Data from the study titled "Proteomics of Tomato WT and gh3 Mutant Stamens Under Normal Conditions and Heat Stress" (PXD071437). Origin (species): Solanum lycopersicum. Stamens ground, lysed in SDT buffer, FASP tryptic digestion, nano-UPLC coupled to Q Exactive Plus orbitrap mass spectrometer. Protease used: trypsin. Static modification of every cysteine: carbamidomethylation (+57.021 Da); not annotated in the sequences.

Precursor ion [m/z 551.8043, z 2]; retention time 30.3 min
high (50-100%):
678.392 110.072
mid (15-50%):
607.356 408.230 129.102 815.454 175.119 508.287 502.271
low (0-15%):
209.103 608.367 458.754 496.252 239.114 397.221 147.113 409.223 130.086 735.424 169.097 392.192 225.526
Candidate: VSTHAVVYAR
Match confidence: 99%
Next best: none in contention
Mods: none
Elemental formula: C49H79N15O14
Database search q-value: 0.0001
Neutral mass: 1101.594 Da
Stretches of unproven order: Y8-A9
Interpreted peaks:
| m/z | ion |
|---|---|
| 110.07 | Imm-H |
| 169.10 | b(2)-18 |
| 175.12 | y(1) |
| 209.10 | internal HA |
| 239.11 | internal TH |
| 392.19 | y(3)-17 |
| 408.23 | y(7)^2 |
| 409.22 | y(3) |
| 458.75 | y(8)^2 |
| 496.25 | b(5) |
| 502.27 | y(9)^2 |
| 508.29 | y(4) |
| 607.36 | y(5) |
| 678.39 | y(6) |
| 815.45 | y(7) |